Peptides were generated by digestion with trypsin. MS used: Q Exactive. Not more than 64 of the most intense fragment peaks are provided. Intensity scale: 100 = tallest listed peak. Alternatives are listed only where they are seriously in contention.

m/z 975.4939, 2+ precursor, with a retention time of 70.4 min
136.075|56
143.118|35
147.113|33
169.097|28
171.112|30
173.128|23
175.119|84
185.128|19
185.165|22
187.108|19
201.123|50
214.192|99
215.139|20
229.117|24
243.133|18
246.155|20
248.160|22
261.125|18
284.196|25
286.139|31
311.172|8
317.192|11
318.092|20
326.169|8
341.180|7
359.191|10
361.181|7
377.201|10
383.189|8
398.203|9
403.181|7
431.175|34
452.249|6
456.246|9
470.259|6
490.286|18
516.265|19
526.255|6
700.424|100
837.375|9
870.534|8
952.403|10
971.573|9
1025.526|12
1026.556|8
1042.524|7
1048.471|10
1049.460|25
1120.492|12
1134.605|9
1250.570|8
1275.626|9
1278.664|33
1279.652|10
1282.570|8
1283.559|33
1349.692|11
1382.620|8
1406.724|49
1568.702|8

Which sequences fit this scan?
- LSDELGGGSM[Dioxidation]TGLPIIETK (prob. 90%)

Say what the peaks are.
147.113 -> y1, 248.160 -> y2, 377.201 -> y3, 490.286 -> y4, 700.424 -> y6, 870.534 -> y8, 971.573 -> y9, 1134.605 -> y10, 1278.664 -> y12, 201.123 -> b2, 1250.570 -> b13, 359.191 -> y3-H2O, 173.128 -> a2

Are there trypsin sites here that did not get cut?
No missed cleavages.

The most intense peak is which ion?
The peak at m/z 700.424 belongs to y6, i.e. the last 6 residues (PIIETK), charge 1+.